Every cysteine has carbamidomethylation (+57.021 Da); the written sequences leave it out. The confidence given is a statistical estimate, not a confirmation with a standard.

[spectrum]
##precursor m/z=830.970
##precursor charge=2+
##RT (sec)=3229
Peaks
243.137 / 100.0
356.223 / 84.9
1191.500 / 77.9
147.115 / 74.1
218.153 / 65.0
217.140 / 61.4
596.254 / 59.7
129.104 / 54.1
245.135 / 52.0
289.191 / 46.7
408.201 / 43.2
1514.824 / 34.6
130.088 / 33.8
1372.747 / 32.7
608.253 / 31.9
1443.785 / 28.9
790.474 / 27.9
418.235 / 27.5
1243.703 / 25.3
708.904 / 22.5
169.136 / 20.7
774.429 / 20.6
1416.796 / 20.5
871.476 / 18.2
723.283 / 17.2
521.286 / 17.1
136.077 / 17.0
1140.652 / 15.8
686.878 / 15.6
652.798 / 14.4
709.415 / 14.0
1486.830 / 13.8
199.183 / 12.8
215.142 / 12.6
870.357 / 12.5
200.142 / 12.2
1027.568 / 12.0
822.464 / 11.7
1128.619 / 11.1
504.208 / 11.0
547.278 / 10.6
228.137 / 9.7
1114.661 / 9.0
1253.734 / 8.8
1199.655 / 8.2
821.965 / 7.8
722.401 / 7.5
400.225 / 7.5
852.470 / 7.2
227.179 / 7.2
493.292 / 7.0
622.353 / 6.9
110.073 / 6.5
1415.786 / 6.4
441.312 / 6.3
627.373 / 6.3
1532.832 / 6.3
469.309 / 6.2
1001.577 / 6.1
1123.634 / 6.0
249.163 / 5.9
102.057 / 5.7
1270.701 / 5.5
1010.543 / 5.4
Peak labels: 147.115 -> y1+, 218.153 -> y2+, 289.191 -> y3+, 418.235 -> y4+, 547.278 -> y5+, 1027.568 -> y9+, 1140.652 -> y10+, 1253.734 -> y11+, 627.373 -> y11++, 1416.796 -> y12+, 708.904 -> y12++, 774.429 -> y13++, 245.135 -> b2+, 408.201 -> b3+, 521.286 -> b4+, 790.474 -> b6+, 1001.577 -> b8+, 1114.661 -> b9+, 1243.703 -> b10+, 622.353 -> b10++, 1372.747 -> b11+, 686.878 -> b11++, 1443.785 -> b12+, 722.401 -> b12++, 1514.824 -> b13+, 129.104 -> y1-H2O+, 130.088 -> y1-NH3+, 200.142 -> y2-H2O+, 400.225 -> y4-H2O+, 1010.543 -> y9-NH3+, 1123.634 -> y10-NH3+, 217.140 -> a2+, 493.292 -> a4+, 1415.786 -> a12+, 1486.830 -> a13+, 821.965 -> parent-H2O++, 822.464 -> parent-NH3++, 199.183 -> int(II-CO), 215.142 -> int(IE-CO), 227.179 -> int(II), 228.137 -> int(NI), 243.137 -> int(IE), 102.057 -> E immonium, 136.077 -> Y immonium
Potential peptides: {"IMYIIRPNIEEAAK": "secure"}
Mods: none
Molecular formula: C75H125N19O21S
Calculated monoisotopic mass: 1659.9018 Da
Share of listed intensity explained: 71%
Backbone bonds with an ion: 12 of 13
Observed mass: 1659.925 Da
Order not shown by the fragments: P7-N8

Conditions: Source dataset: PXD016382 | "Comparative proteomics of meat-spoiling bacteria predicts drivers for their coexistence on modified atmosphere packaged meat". Experimental condition: material: bacterial cells; medium: meat simulation medium; time: exponential growth phase. The protein sample was treated with trypsin for digestion. Mass spectrometer: Q Exactive HF-X. Fragmentation method: HCD.